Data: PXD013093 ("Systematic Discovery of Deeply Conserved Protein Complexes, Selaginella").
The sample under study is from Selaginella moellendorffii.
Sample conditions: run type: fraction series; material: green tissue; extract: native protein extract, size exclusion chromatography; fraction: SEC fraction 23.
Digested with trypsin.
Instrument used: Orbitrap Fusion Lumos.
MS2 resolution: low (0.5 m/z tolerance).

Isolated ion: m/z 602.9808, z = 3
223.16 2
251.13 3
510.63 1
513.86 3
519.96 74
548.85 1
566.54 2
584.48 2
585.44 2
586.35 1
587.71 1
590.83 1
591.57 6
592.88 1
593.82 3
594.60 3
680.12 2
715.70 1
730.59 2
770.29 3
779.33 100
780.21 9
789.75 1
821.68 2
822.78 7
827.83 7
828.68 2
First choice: YSPTNLEHLLESYLK 98%
Chemical formula: C83H127N19O26 | Monoisotopic mass: 1805.9200 Da | Bond coverage: 1 of 14 | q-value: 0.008 | Neutral mass: 1805.921 Da
Ions assigned: [(223.16, "a2"), (251.13, "b2"), (519.96, "y13^3+"), (779.33, "y13^2+")]